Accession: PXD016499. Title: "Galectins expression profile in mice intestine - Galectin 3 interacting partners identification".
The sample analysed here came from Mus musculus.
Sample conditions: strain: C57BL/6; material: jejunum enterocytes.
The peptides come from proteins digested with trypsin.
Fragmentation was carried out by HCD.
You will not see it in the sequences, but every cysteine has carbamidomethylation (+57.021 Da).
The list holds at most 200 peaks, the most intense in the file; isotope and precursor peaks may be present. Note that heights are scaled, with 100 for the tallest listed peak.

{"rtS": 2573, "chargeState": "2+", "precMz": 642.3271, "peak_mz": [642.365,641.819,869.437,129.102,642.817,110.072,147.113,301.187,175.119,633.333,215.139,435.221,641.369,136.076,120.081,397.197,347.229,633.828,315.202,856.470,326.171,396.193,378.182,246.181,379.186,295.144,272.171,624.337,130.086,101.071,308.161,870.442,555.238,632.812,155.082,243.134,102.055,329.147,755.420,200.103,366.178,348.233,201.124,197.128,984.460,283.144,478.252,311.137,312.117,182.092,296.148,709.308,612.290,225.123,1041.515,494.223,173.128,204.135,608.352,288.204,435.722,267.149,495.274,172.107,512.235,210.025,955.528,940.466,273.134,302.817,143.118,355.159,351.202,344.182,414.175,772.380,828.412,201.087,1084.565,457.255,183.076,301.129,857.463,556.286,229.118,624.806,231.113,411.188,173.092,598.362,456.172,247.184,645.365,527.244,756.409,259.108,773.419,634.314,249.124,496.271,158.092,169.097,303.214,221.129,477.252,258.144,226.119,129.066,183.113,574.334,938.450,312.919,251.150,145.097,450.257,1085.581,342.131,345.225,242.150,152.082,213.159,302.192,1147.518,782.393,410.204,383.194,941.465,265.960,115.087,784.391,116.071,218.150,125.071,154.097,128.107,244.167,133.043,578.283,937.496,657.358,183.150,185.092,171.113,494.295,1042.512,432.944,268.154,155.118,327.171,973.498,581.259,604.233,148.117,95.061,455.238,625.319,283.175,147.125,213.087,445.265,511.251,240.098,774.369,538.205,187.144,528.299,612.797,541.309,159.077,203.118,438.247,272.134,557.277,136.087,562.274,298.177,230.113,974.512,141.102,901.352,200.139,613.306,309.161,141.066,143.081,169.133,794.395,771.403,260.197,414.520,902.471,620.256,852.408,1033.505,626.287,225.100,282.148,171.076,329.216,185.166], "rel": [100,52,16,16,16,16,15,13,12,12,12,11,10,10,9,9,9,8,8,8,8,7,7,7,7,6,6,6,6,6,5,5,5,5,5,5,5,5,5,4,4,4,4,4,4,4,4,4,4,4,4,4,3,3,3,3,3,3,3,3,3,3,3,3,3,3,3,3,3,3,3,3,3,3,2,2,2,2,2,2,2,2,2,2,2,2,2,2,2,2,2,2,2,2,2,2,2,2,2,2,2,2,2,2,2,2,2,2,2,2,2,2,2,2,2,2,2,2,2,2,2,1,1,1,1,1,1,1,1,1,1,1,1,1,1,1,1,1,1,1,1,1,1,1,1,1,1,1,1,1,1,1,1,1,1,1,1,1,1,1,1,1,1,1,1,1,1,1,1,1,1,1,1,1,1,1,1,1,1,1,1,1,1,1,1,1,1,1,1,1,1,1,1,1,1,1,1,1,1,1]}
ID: ELTAPDENVPAK (99%)
Modifications: none; Calculated monoisotopic mass: 1282.6405 Da; Precursor mass error: -0.7 ppm; Intensity explained: 20%; Protein match: DNA topoisomerase 1 (Top1, Q04750); Organism: Mus musculus; Measured neutral mass: 1282.640 Da
Interpreted peaks:
ion	m/z
y1 +K	147.11
y2 +A	218.15
y3 +P	315.20
y6 +ENV	657.36
y7 +D	772.38
y8 +P	869.44
y8^2+	435.22
y9 +A	940.47
y10 +T	1041.52
b2 +EL	243.13
b3 +T	344.18
y1-18	129.10
y1-17	130.09
y2-18	200.14
y2-17	201.12
y3-17	298.18
y7-17^2+	378.18
y8-17	852.41
b2-18	225.12
b3-18	326.17
a1	102.06
a2	215.14
internal PDE	342.13
internal PDEN	456.17
internal PDENV	555.24
y1 isotope	148.12
b3-18 isotope	327.17
y8^2+ isotope	435.72
y8 isotope	870.44
y9 isotope	941.47
y10 isotope	1042.51